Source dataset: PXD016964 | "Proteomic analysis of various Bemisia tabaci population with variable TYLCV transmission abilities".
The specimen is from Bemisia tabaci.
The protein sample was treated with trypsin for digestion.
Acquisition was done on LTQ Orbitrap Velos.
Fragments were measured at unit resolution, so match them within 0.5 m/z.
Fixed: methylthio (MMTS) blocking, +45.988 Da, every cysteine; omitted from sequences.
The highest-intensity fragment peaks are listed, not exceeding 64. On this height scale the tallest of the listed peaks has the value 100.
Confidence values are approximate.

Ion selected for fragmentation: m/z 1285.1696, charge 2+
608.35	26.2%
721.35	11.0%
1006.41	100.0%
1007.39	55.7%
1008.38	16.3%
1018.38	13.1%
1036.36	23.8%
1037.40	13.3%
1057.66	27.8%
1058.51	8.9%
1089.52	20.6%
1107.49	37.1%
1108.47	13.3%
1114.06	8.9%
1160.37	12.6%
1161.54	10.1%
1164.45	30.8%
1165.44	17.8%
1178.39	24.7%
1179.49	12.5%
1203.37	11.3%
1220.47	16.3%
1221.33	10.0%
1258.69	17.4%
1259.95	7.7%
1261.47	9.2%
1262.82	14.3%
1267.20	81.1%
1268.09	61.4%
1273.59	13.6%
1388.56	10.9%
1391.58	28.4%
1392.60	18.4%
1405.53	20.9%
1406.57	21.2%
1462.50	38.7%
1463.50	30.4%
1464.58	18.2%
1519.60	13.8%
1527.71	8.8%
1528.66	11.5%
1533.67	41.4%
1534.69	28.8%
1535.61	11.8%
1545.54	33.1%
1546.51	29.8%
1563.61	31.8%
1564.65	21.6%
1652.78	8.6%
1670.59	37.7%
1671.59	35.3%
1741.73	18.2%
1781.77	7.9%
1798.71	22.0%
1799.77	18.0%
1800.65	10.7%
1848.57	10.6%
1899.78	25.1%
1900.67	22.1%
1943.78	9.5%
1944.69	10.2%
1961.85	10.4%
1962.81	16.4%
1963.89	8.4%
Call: EGGVITLTGAHAALNGTPGMIGYGLAK, secure
Modified residues: none; Chemical formula: C113H185N31O35S; Intensity explained: 76%; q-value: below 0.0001; Organism: Bemisia tabaci; Precursor neutral mass: 2568.325 Da; Order not fixed by the main ion series: G2-V4, T6-L7, L14-N15, G16-T17, P18-M20, G22-K27
Fragment matches: y6 at 608.35 | y7 at 721.35 | y10 at 1006.41 | y12 at 1164.45 | y14 at 1391.58 | y15 at 1462.50 | y16 at 1533.67 | y17 at 1670.59 | y18 at 1741.73 | y19 at 1798.71 | y20 at 1899.78 | y22++ at 1057.66 | y23++ at 1114.06 | y26++ at 1220.47 | b11 at 1036.36 | b13 at 1178.39 | b15 at 1405.53 | b17 at 1563.61 | b20 at 1848.57 | b21 at 1961.85 | y13-NH3 at 1261.47 | y17-H2O at 1652.78 | y19-NH3 at 1781.77 | b11-H2O at 1018.38 | b13-H2O at 1160.37 | b14-H2O at 1273.59 | b15-NH3 at 1388.56 | b17-H2O at 1545.54 | b21-H2O at 1943.78 | b12-H2O or y11-H2O at 1089.52 | y11 or b12 at 1107.49 | y10 13C at 1007.39 | b11 13C at 1037.40 | b13-H2O 13C at 1161.54 | y12 13C at 1165.44 | b13 13C at 1179.49 | y14 13C at 1392.60 | b15 13C at 1406.57 | y15 13C at 1463.50 | y16 13C at 1534.69 | b17-H2O 13C at 1546.51 | b17 13C at 1564.65 | y17 13C at 1671.59 | y19 13C at 1799.77 | y20 13C at 1900.67 | b21-H2O 13C at 1944.69